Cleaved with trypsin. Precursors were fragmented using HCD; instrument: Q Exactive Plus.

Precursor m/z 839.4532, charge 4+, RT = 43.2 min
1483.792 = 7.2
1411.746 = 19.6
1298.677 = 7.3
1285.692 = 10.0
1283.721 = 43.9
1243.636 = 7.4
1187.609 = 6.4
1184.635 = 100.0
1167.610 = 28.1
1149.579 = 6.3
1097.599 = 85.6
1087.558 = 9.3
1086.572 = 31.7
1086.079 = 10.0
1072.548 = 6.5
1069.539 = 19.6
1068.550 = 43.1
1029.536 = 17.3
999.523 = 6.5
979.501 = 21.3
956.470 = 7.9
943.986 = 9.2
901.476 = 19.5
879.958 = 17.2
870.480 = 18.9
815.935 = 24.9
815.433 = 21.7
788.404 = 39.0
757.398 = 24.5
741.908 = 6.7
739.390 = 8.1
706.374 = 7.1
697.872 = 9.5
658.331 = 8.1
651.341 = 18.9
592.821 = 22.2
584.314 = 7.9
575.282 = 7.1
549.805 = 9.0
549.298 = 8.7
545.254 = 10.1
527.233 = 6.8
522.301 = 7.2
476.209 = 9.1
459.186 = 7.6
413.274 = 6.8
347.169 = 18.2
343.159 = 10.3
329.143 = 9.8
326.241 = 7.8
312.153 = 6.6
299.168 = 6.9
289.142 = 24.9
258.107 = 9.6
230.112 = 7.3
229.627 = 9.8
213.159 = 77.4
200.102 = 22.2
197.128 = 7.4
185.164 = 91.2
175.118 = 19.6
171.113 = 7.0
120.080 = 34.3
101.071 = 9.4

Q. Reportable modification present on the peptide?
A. No modifications to list.

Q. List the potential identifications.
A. VILSESQIESVIVAQEFAQVSPVLHEALYR (99%)

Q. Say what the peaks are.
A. y1+ +R = 175.118, y4+ +ALY = 522.301, y5+ +E = 651.341, y6+ +H = 788.404, y7+ +L = 901.476, y9+ +PV = 1097.599, y9++ = 549.298, y10+ +S = 1184.635, y10++ = 592.821, y11+ +V = 1283.721, y12+ +Q = 1411.746, y12++ = 706.374, y13++ +A = 741.908, y14++ +F = 815.433, y15++ +E = 879.958, y16++ +Q = 943.986, y17++ +A = 979.501, b2+ +VI = 213.159, b3+ +L = 326.241, b4+ +S = 413.274, b7+ +ESQ = 757.398, b8+ +I = 870.480, b9+ +E = 999.523, b10+ +S = 1086.572, y10-NH3++ = 584.314, y12-NH3++ = 697.872, b7-H2O+ = 739.390, b10-H2O+ = 1068.550, b10-NH3+ = 1069.539, b11-H2O+ = 1167.610, a2+ = 185.164, internal VA = 171.113, internal PV = 197.128, internal AQ = 200.102, internal QE-CO = 230.112, internal QE = 258.107, internal VAQ = 299.168, internal AQE = 329.143, internal FAQ = 347.169, internal AQEF = 476.209, Imm-Q = 101.071, Imm-F = 120.080, y9++ M+1 = 549.805, y14++ M+1 = 815.935

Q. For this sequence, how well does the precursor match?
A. The calculated m/z is 839.4541, so the error is -1.0 ppm.

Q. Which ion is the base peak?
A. m/z 1184.635 = y10+; the last 10 residues (SPVLHEALYR), charge 1+.

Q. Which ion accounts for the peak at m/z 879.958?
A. m/z 879.958 is assigned as y15++, that is, the last 15 residues (EFAQVSPVLHEALYR), charge 2+.